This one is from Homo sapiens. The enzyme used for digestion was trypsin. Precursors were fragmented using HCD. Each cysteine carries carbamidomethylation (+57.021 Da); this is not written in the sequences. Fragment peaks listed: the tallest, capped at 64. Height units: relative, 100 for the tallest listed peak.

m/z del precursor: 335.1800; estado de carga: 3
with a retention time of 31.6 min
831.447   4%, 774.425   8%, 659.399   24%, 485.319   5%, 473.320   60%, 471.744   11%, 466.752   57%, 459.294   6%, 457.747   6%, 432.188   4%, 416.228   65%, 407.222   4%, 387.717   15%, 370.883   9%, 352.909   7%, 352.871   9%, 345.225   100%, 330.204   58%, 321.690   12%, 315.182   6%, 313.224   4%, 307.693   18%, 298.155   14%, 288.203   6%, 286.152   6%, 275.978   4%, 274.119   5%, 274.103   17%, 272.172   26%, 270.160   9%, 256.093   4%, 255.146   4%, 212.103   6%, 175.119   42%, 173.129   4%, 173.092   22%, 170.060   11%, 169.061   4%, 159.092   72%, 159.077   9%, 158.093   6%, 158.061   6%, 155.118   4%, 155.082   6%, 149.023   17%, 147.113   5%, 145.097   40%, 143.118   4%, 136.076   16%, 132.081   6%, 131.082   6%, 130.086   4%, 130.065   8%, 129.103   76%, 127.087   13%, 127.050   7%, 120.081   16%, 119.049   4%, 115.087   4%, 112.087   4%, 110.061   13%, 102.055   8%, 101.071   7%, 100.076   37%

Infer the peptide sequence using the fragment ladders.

The uncharged mass of the precursor at m/z 335.1800 (3+) is 1002.518 Da.

y series from the C-terminal end, starting value H2O + H+ (19.018):
y1 175.119: +156.101 = R
y2 288.203: +113.084 = L/I
y3 345.225: +57.022 = G
y4 473.320: +128.095 = K
y5 659.399: +186.079 = W
y6 774.425: +115.026 = D
y7 831.447: +57.022 = G
From: last y ion; to: whole peptide (MH+); difference: 172.08 = a mass that would fit A + T

Result: <gap 172.08>GDWKGLR, incomplete where a mass is shown. L is written for L/I.

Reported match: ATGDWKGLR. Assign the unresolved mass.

172.08 = AT (calculated 172.085)
Total: 1002.525 Da calculated, 1002.518 Da from the precursor.

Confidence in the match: 0.90
Peak assignments: 112.087 imm. R-NH3, 131.082 TG-CO internal, 145.097 a2, 155.082 b2-H2O, 158.093 y1-NH3, 159.077 TG internal, 159.092 imm. W, 173.092 b2, 175.119 y1, 212.103 b3-H2O, 256.093 TGD-H2O internal, 274.103 TGD internal, 288.203 y2, 315.182 WK internal, 321.690 y5-NH3 2+, 330.204 y5 2+, 345.225 y3, 387.717 y6 2+, 407.222 y7-H2O 2+, 416.228 y7 2+, 457.747 y8-H2O 2+, 466.752 y8 2+, 473.320 y4, 659.399 y5, 774.425 y6, 831.447 y7